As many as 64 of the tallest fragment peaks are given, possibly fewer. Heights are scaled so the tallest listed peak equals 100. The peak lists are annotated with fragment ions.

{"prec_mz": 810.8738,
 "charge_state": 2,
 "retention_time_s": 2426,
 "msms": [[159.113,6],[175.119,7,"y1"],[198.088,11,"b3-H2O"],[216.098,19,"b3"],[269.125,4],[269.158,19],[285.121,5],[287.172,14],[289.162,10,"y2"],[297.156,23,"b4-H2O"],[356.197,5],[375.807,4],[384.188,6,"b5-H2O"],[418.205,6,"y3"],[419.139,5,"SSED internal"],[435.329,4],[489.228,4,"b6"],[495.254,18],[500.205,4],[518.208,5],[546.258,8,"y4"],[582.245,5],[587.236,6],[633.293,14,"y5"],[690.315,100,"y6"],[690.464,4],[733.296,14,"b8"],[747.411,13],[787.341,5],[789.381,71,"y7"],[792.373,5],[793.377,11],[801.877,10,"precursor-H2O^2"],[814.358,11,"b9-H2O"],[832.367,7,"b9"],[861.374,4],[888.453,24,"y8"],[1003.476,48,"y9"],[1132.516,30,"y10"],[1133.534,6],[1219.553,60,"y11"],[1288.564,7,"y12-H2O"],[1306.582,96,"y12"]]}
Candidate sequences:
  AGSVSSEDVVGSQENR - 99%
Modifications: none | Theoretical neutral mass: 1619.7387 Da | Mass error: -3.5 ppm | Matched intensity: 80% | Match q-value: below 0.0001 | Order not fixed by the main ion series: A1-S3

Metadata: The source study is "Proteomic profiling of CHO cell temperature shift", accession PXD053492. Sampled organism(s): Cricetulus griseus. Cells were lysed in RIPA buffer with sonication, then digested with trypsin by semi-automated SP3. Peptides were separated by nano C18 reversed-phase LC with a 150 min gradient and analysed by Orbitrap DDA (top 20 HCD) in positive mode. Sample conditions: strain: CHO-K1 (monoclonal antibody producing); material: cells; medium: SFM-II; treatment: 37 °C (no shift). Protease used: trypsin. Fragmentation was carried out by HCD, with Orbitrap Eclipse as the instrument.